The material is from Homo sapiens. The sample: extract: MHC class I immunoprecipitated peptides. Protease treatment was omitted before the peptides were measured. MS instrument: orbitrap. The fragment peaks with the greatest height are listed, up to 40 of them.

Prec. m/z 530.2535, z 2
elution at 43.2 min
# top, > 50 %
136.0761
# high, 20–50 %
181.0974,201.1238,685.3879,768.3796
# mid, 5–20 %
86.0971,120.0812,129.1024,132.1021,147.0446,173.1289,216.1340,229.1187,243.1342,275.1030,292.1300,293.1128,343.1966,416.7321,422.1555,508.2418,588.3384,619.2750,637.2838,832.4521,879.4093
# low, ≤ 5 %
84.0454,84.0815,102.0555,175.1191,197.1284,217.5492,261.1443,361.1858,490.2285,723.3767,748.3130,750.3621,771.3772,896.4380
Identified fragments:
y1 +L	132.1021
y2 +E	261.1443
y6	768.3796
y7 +Q	896.4380
b2 +YQ	292.1300
y2-H2O	243.1342
y6-H2O	750.3621
y7-NH3	879.4093
b2-NH3	275.1030
b4-NH3	490.2285
int(SK)	216.1340
int(YE)	293.1128
int(YEE)	422.1555
int(SKYE)	508.2418
imm E-H2O	84.0454
imm K-NH3	84.0815
imm L/I	86.0971
imm E	102.0555
imm Y	136.0761
ID: YQSKYEEL [highly likely]
PTMs: none | Calculated mass: 1058.4920 Da | Error: +0.4 ppm | Share of listed intensity explained: 58% | Protein: Keratin, type II cytoskeletal 1 (KRT1, P04264) | Protein positions: 373-380 | Taxon: Homo sapiens | Observed mass: 1058.492 Da